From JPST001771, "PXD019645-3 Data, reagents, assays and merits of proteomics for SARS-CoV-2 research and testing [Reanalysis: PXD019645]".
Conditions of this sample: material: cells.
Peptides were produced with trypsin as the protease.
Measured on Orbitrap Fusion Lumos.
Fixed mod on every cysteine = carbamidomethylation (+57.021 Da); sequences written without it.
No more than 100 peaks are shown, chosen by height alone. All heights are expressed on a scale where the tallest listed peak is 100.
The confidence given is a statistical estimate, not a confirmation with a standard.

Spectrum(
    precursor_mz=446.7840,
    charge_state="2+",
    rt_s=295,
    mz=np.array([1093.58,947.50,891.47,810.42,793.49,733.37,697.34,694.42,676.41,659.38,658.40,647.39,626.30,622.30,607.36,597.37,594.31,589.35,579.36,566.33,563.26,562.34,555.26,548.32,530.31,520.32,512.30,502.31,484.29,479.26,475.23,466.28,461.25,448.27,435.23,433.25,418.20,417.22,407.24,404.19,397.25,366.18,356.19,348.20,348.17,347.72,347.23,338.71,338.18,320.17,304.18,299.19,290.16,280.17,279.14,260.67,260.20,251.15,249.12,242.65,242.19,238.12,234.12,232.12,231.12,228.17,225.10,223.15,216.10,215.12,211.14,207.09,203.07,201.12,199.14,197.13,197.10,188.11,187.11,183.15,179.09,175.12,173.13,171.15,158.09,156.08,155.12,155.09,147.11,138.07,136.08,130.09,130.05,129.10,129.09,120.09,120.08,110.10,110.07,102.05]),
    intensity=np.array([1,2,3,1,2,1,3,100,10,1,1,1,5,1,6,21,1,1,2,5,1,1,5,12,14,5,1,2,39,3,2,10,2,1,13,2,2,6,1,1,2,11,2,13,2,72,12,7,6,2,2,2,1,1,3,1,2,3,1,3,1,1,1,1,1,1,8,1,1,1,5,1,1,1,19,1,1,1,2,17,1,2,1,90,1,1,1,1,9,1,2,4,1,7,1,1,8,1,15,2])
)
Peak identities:
- y1, 147.11
- y2, 260.20
- y3, 347.23
- y4, 484.29
- y4++, 242.65
- y5, 597.37
- y5++, 299.19
- y6, 694.42
- y6++, 347.72
- y7, 793.49
- y7++, 397.25
- b2, 199.14
- y1-H2O, 129.10
- y1-NH3, 130.09
- y2-H2O, 242.19
- y4-H2O, 466.28
- y5-H2O, 579.36
- y6-H2O, 676.41
- y6-H2O++, 338.71
- a2, 171.15
- int(SL-CO), 173.13
- int(PL-CO), 183.15
- int(HS-CO), 197.10
- int(VP), 197.13
- int(SL), 201.12
- int(HS-H2O), 207.09
- int(PL), 211.14
- int(LH-CO), 223.15
- int(HS), 225.10
- int(LH), 251.15
- int(LHS-H2O), 320.17
- int(LHS), 338.18
- int(PLH), 348.20
- int(PLHS), 435.23
- int(PLHSL), 548.32
- immonium H, 110.07
ID: VVPLHSLK, probability 99%
Modifications: none
Chemical formula: C42H73N11O10
Monoisotopic mass: 891.5542 Da
Matched intensity: 80%
Bonds covered: 7 of 7
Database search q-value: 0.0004
Precursor neutral mass: 891.553 Da
Residues whose order the peaks leave open: none